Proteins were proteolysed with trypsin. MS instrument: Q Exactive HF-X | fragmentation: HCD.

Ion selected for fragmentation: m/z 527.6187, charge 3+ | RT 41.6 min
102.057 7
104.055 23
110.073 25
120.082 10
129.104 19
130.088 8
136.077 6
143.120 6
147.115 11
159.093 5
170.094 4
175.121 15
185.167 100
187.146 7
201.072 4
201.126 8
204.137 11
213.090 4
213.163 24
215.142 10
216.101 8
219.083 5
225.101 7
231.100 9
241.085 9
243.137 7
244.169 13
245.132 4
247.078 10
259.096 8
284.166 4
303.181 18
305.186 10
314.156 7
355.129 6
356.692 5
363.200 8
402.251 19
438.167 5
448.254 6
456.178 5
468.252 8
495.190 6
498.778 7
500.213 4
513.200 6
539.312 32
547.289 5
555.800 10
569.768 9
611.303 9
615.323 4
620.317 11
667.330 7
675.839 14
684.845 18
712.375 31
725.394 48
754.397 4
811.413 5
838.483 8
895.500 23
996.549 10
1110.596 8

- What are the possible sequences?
  VIEENTGIWHVQR (99%)

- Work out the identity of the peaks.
  imm E at 102.057 | imm H at 110.073 | imm W at 159.093 | y1 at 175.121 | a2 at 185.167 | b2 at 213.163 | int(IE-28) at 215.142 | int(NT) at 216.101 | int(EE-28) at 231.100 | int(EE-18) at 241.085 | int(IE) at 243.137 | int(EE) at 259.096 | y2 at 303.181 | y5(2+) at 363.200 | y3 at 402.251 | y7(2+) at 448.254 | y8(2+) at 498.778 | y4 at 539.312 | y9-17(2+) at 547.289 | y9(2+) at 555.800 | y10(2+) at 620.317 | y11-18(2+) at 675.839 | y11(2+) at 684.845 | y5 at 725.394 | y6 at 838.483 | y7 at 895.500 | y8 at 996.549 | y9 at 1110.596